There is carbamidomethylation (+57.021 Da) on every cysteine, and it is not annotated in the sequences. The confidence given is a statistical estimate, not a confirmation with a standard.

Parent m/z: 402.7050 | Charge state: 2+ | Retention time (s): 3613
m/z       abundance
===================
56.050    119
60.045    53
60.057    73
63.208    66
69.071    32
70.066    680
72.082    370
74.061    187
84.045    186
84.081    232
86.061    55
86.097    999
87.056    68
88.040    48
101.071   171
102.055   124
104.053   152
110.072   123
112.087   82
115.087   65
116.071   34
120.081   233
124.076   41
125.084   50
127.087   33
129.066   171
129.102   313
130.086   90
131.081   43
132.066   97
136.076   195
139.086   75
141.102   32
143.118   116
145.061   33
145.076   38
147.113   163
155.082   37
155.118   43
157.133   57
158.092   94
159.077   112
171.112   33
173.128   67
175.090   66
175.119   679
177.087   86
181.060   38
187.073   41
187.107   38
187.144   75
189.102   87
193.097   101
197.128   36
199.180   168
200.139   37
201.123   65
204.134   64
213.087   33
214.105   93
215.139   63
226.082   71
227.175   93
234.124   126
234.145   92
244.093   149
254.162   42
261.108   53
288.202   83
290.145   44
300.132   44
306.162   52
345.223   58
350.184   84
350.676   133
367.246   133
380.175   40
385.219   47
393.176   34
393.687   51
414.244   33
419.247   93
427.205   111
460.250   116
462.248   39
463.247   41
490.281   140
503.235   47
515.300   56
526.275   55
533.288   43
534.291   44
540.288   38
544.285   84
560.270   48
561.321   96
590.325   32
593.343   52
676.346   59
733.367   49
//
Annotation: 86.097 is L/I immonium; 88.040 is D immonium; 101.071 is a2; 104.053 is M immonium; 112.087 is R-NH3 immonium; 129.066 is b2; 158.092 is y1-NH3; 175.119 is y1; 226.082 is b3-H2O; 244.093 is b3; 306.162 is y2; 419.247 is y3; 490.281 is y4; 561.321 is y5; 676.346 is y6; 733.367 is y7
Peptide matches:
- AGDAALMR, 99%
Mods: none | Molecular formula: C32H57N11O11S | Monoisotopic mass: 803.3960 Da | Intensity explained: 29% | Cleavages seen: 7 of 7 | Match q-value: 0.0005 | Precursor neutral mass: 803.395 Da | Stretches of unproven order: none

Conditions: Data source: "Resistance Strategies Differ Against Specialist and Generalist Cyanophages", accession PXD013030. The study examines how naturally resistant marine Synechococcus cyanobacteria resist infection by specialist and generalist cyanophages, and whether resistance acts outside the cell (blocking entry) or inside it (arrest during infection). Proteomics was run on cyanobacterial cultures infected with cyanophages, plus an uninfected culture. Digestion of the proteins employed trypsin. Instrument: Q Exactive (fragmentation by HCD).